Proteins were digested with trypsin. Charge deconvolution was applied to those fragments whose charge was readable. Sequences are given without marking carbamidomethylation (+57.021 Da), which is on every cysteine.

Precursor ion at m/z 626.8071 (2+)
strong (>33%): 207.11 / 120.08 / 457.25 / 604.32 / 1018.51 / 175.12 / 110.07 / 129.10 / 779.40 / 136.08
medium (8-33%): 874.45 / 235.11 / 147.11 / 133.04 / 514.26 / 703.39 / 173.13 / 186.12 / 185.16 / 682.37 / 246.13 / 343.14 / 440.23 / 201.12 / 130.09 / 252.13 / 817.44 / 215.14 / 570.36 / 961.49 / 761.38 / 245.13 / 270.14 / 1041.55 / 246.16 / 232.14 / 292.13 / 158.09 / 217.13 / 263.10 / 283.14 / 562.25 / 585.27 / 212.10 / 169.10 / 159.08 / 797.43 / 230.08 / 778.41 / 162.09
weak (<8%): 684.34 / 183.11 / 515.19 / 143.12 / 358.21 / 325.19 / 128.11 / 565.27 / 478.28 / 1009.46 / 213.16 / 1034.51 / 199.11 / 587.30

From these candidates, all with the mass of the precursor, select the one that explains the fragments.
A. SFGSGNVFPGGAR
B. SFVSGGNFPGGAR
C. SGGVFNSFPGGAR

A (SFGSGNVFPGGAR). Count the b and y ions that match: 11 for A, 6 for B and 5 for C.

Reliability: very high
Peak annotations: imm(F) at 120.08 | y1-NH3 at 158.09 | y1 at 175.12 | a2 at 207.11 | internal-PGG at 212.10 | internal-FP-CO at 217.13 | b2 at 235.11 | internal-FP at 245.13 | y2 at 246.16 | internal-PGGA at 283.14 | b3 at 292.13 | y5-NH3 at 440.23 | y5 at 457.25 | y6-NH3 at 587.30 | y6 at 604.32 | y7 at 703.39 | y8 at 817.44 | y9 at 874.45 | y10 at 961.49 | y11 at 1018.51